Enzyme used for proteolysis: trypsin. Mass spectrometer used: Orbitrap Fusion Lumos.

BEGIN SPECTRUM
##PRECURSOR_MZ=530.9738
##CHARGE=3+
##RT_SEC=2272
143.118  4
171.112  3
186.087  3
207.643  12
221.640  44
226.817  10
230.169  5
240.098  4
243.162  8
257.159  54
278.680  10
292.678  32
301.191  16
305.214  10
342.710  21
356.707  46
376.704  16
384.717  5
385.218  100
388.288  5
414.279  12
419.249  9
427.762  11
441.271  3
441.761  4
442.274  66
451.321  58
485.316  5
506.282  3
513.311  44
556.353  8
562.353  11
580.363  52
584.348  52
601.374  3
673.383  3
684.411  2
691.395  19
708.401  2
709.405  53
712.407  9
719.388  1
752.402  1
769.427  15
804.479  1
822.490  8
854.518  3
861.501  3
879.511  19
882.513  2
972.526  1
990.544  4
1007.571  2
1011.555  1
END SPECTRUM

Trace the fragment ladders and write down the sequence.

A neutral mass of 1589.900 Da follows from the precursor at m/z 530.9738 with charge 3+.

Reading from the C-terminal end, the y series starts at water plus a proton (19.018):
y1 451.321: +432.303 = K(+304.21)
y2 580.363: +129.042 = E
y3 709.405: +129.042 = E
y4 822.490: +113.085 = L/I
y5 879.511: +57.021 = G
y6 1007.571: +128.060 = Q
From the final y ion to the full peptide (MH+): 583.34 = an unread stretch

b ladder, read from the N-terminal end, beginning with a proton (1.007):
b1 442.274: +441.267 = H with the terminal +304.21
b2 513.311: +71.037 = A
b3 584.348: +71.037 = A
b4 712.407: +128.059 = Q
b5 769.427: +57.020 = G
b6 882.513: +113.086 = L/I
b7 1011.555: +129.042 = E
End of the b ladder to MH+ - H2O: 561.34 = a gap consistent with E + K(+304.21)

(+304.21)-HAAQGLEEK(+304.21) is the matched peptide, and its calculated mass is 1589.902 Da. These steps cannot tell L from I.

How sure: high
Fragment assignments: 143.118 internal-GL-CO, 171.112 internal-GL, 186.087 internal-QG, 221.640 b1(2+), 257.159 b2(2+), 292.678 b3(2+), 305.214 cleaved tag, 356.707 b4(2+), 376.704 b5-NH3(2+), 385.218 b5(2+), 414.279 a1, 441.761 b6(2+), 442.274 b1, 451.321 y1, 485.316 a2, 506.282 b7(2+), 513.311 b2, 556.353 a3, 562.353 y2-H2O, 580.363 y2, 584.348 b3, 684.411 a4, 691.395 y3-H2O, 709.405 y3, 712.407 b4, 752.402 b5-NH3, 769.427 b5, 804.479 y4-H2O, 822.490 y4, 854.518 a6, 861.501 y5-H2O, 879.511 y5, 882.513 b6, 990.544 y6-NH3, 1007.571 y6, 1011.555 b7